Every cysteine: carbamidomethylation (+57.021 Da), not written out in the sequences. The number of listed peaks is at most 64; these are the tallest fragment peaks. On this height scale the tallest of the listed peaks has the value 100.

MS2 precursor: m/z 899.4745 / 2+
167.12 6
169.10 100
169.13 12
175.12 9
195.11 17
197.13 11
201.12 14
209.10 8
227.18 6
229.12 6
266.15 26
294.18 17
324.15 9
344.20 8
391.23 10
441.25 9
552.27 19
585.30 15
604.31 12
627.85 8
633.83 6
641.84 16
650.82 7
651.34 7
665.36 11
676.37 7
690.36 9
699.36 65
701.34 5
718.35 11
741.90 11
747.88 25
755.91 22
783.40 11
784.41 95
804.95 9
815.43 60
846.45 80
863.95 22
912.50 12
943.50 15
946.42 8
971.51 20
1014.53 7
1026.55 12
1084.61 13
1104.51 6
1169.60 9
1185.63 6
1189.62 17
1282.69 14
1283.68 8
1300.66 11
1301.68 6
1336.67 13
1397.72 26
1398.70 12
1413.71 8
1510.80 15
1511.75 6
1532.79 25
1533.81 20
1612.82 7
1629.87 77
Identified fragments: y7 (784.41), y8 (912.50), y9 (1026.55), y10 (1189.62), y11 (1336.67), y13 (1532.79), y14 (1629.87), y14++ (815.43), y15++ (863.95), b2 (169.10), b3 (266.15), b9 (1014.53), b14++ (783.40), y14-NH3 (1612.82), PP-CO internal (167.12), PV-CO internal (169.13), PP internal (195.11), PV internal (197.13), ID-CO internal (201.12), ID internal (229.12), PPV internal (294.18), PPE internal (324.15), PVF internal (344.20), PPPV internal (391.23), PPVF internal (441.25), PPEID internal (552.27), PPVFY internal (604.31), PPVFYN internal (718.35)
Proposed peptide: APPPVFYNKPPEIDIT (confidence 0.99)
PTMs: none
Chemical formula: C86H128N18O24
Theoretical neutral mass: 1796.9349 Da
Error: -0.2 ppm
Intensity explained: 55%
Backbone bonds with an ion: 9 of 15
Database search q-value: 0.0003
Protein: Drebrin (DBN1, Q16643)
Species: Homo sapiens
Observed mass: 1796.934 Da
Peptide ends: one end was not made by the enzyme

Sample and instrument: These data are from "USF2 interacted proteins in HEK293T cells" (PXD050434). Sampled organism(s): Homo sapiens. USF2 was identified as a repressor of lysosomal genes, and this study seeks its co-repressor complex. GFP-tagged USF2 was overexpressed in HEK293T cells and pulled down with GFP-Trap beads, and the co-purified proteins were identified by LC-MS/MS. Sample conditions: strain: HEK293T; material: cells; genotype: overexpression of GFP-USF2; treatment: GFP-Trap pull-down (bait GFP-USF2); extract: GFP-Trap eluate. Proteolytic enzyme: trypsin. The instrument was Orbitrap Exploris 240, and the fragmentation method was HCD.